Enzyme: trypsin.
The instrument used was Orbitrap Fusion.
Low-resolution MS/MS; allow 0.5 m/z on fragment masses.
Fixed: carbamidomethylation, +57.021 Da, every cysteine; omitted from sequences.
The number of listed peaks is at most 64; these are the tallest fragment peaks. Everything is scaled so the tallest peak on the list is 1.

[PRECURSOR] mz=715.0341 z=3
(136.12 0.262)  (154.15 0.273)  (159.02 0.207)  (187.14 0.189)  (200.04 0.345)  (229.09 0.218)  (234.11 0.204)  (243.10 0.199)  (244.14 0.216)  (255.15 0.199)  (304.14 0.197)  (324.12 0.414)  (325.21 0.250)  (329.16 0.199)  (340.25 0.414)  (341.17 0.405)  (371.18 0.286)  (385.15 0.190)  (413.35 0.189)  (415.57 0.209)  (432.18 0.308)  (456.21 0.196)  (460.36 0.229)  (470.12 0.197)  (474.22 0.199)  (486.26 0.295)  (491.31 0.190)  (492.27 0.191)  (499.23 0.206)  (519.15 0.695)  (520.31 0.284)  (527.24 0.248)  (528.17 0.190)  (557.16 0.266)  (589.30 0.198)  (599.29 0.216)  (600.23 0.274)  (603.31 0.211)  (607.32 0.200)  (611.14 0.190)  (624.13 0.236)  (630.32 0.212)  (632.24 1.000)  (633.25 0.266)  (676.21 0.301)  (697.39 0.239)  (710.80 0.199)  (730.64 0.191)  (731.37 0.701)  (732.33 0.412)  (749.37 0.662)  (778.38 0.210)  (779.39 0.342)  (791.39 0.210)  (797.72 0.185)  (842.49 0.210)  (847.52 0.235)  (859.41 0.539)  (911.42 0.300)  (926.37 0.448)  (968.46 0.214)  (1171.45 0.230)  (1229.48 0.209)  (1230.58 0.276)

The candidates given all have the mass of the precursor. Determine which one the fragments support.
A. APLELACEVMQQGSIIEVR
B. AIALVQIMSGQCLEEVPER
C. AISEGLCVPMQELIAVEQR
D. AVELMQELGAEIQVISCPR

Final answer: D, AVELMQELGAEIQVISCPR.

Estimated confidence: secure
Peak annotations:
255.15	y2-NH3
413.35	b4
432.18	y3
486.26	b9(2+)
519.15	y4
520.31	y4 M+1
632.24	y5
633.25	y5 M+1
731.37	y6
732.33	y6 M+1
791.39	y14-H2O(2+)
847.52	b16-H2O(2+)
859.41	y7
1171.45	b11
1229.48	y11